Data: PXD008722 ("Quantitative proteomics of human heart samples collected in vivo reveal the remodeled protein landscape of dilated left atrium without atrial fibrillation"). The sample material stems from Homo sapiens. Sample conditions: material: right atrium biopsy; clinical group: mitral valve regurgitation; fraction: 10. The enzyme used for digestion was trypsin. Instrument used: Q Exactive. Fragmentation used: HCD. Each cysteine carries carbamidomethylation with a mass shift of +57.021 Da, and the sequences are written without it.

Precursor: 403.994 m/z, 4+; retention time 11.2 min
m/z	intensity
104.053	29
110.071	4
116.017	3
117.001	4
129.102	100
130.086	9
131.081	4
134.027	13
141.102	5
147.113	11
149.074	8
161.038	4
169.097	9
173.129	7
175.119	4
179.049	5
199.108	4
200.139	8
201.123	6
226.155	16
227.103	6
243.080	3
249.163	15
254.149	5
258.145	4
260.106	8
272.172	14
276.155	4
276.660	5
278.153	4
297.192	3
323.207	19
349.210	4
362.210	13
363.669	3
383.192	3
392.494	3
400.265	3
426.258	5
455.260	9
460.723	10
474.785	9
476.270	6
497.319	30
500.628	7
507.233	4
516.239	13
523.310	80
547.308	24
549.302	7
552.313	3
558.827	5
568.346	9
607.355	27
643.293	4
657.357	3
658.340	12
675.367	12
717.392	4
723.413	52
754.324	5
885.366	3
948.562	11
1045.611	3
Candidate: LSAKPAPPKPEPRPK [high] / LSAKPAPPKPEPKPR [very low]
Different peptides fit this precursor.
Mods: none
Molecular formula: C74H125N21O19
Calculated mass: 1611.9461 Da
Observed mass: 1611.947 Da
Residues the ladder does not order: A3-A6, P10-E11, R13-P14
Marked peaks, taking the likeliest candidate: 129.102 y1-H2O; 523.310 y9^2+; 723.413 y6; 497.319 y4; 607.355 b12^2+; 323.207 internal PPK; 226.155 y2-H2O; 249.163 y4^2+; 362.210 y6^2+; 147.113 y1; 948.562 y8; 568.346 b6; 130.086 y1-NH3; 169.097 internal PA; 474.785 y8^2+; 200.139 internal AK; 500.628 y14^3+; 173.129 a2; 549.302 internal PPKPE; 227.103 internal PE; 201.123 b2; 426.258 y7^2+; 558.827 b11^2+; 141.102 internal PA-CO; 254.149 b3-H2O; 349.210 y9^3+; 199.108 internal PE-CO; 1045.611 y9; 400.265 y3; 297.192 internal AKP